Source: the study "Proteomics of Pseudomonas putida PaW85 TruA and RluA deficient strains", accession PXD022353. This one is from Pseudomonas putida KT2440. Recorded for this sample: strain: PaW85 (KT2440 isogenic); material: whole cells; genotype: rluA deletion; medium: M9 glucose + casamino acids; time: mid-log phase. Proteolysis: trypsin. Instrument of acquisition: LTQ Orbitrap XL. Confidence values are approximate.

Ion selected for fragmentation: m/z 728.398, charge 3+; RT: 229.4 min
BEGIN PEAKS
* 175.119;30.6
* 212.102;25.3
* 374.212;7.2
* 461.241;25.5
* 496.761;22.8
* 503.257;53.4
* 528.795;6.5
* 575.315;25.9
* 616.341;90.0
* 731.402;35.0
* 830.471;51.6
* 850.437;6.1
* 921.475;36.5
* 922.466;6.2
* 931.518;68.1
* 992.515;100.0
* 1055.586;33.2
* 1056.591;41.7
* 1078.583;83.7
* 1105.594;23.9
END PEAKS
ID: IIHAADATGAAIFTTLLEQAR - 0.99
Elemental formula: C97H159N27O30 | Intensity explained: 78% | Bonds covered: 10 of 20 | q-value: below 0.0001 | Species: Pseudomonas putida | Precursor neutral mass: 2182.172 Da | Order taken from the database: I1-G9, T15-L16, Q19-A20
Peak labels: y1 at 175.119 | y3 at 374.212 | b10^2 at 461.241 | b11^2 at 496.761 | y4 at 503.257 | y5 at 616.341 | y7 at 830.471 | b9 at 850.437 | b10 at 921.475 | y8 at 931.518 | b11 at 992.515 | y9 at 1078.583 | b12 at 1105.594